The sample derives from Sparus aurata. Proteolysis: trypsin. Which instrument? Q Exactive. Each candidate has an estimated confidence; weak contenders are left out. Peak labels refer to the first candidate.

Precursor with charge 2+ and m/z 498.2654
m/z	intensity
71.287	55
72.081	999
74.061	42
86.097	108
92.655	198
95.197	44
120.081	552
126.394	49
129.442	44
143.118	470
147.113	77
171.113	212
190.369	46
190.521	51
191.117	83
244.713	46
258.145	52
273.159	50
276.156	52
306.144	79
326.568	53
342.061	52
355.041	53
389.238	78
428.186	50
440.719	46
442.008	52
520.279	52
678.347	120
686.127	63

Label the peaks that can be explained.
147.113 = y1 +K, 276.156 = y2 +E, 389.238 = y3 +L, 520.279 = y4 +M, 678.347 = y6 +GT, 171.113 = b2 +VA, 258.145 = y2-H2O, 143.118 = a2, 306.144 = FGT internal, 72.081 = imm(V), 74.061 = imm(T), 86.097 = imm(L/I), 120.081 = imm(F)

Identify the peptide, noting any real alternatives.
VAFGTMLEK (confidence 0.99)

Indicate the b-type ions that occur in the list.
b2.

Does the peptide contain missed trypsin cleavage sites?
None.

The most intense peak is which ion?
m/z 72.081, ion imm(V), the immonium ion of valine.

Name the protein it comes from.
Complement C1q-like protein 4 (LOC115589657, A0A671W0R3), residues 39 to 47.